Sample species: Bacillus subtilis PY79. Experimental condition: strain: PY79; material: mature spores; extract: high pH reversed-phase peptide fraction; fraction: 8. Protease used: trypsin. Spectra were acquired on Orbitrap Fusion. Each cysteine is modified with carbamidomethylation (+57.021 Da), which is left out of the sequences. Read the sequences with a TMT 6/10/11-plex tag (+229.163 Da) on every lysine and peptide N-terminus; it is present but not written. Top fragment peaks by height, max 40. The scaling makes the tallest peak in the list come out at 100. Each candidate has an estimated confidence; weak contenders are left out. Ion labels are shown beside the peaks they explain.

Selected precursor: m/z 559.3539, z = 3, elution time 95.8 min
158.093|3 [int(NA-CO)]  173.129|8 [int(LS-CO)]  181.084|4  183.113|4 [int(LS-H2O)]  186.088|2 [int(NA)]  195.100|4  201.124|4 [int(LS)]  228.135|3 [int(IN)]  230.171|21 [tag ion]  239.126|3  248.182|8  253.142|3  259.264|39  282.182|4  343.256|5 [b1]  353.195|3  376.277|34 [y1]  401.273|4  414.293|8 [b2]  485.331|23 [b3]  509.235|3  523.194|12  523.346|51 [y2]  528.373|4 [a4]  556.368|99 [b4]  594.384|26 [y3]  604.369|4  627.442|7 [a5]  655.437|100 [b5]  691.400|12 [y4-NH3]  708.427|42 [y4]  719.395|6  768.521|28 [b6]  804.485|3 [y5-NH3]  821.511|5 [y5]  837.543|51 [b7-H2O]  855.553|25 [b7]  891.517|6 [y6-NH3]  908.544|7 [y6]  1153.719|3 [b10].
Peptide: LAAAVLSINAFK
Probability: 0.99
Mods: only the fixed ones
Explained intensity: 86%
Cleavages seen: 11 of 11
Taxon: Bacillus subtilis
Measured neutral mass: 1675.040 Da